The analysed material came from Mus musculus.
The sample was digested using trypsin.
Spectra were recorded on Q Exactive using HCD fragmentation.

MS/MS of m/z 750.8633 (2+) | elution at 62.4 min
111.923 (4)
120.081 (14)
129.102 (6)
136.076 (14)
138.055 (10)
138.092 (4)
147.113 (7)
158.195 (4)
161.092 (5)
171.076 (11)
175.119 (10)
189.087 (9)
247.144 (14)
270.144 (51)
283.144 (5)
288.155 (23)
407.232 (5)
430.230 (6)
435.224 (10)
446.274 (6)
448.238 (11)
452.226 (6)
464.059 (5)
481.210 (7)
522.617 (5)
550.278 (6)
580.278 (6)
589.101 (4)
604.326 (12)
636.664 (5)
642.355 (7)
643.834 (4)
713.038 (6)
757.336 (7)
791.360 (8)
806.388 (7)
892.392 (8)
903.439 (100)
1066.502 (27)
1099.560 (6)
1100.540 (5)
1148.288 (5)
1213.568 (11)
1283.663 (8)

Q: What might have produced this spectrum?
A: STVFYPSDGVATEK
Confidence: 0.99
Lower-ranked matches: n/a

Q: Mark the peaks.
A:
mz,ion
120.081,F immonium
129.102,y1-H2O+
136.076,Y immonium
147.113,y1+
161.092,a2+
171.076,b2-H2O+
189.087,b2+
247.144,int(VF)
270.144,b3-H2O+
288.155,b3+
430.230,y4-H2O+
435.224,b4+
448.238,y4+
452.226,y9++
580.278,b5-H2O+
604.326,y6+
806.388,y8+
903.439,y9+
1066.502,y10+
1213.568,y11+

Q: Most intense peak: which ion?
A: It is y9+ at m/z 903.439: the last 9 residues (PSDGVATEK), charge 1+.

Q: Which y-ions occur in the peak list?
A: y1, y4, y6, y8, y9, y10 and y11.